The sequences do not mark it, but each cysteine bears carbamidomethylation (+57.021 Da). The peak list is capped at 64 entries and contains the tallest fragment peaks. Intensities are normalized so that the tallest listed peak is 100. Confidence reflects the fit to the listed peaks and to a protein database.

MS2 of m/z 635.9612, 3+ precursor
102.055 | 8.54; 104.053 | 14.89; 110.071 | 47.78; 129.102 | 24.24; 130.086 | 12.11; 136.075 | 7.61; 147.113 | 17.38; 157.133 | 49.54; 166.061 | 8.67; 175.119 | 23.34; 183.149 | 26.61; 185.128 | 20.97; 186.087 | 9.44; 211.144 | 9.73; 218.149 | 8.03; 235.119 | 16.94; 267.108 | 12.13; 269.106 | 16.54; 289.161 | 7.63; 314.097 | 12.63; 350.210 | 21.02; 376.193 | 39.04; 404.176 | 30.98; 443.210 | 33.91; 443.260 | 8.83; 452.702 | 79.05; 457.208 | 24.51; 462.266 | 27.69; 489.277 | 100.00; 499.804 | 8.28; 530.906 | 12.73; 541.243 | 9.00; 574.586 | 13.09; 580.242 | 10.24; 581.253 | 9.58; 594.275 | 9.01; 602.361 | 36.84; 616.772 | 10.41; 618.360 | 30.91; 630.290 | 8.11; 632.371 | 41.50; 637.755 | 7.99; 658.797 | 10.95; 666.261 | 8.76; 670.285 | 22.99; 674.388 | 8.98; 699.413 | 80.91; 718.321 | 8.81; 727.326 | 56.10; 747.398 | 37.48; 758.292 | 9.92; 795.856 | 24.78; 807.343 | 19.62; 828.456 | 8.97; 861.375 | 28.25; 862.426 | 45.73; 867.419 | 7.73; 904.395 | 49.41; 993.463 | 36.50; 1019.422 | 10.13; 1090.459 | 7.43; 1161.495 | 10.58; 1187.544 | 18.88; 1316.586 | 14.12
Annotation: 727.326 = y(13)++, 157.133 = a(2), 110.071 = H immonium, 862.426 = y(8), 632.371 = y(6), 747.398 = y(7), 993.463 = y(9), 861.375 = y(15)++, 462.266 = y(4), 795.856 = y(14)++, 457.208 = b(8)++, 175.119 = y(1), 185.128 = b(2), 1187.544 = y(11), 104.053 = M immonium, 1316.586 = y(12), 574.586 = y(15)+++, 530.906 = y(14)+++, 658.797 = y(12)++, 580.242 = b(10)++, 594.275 = y(11)++, 718.321 = y(13)-H2O++, 666.261 = b(12)++, 102.055 = E immonium, 630.290 = prec-NH3+++, 637.755 = b(11)++
Likeliest peptide: AIMHHEGHMDDGISLSR (confident, 99%)
Elemental formula: C78H124N26O26S2
Monoisotopic mass: 1904.8622 Da
Error: -0.2 ppm
Protein match: Ryanodine receptor 2 (RYR2, Q92736)
Measured neutral mass: 1904.862 Da

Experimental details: The analysed material came from Homo sapiens. Conditions of this sample: material: right atrium biopsy; clinical group: mitral valve regurgitation; fraction: 3. The peptides come from proteins digested with trypsin. Precursors were fragmented using HCD; instrument: Q Exactive.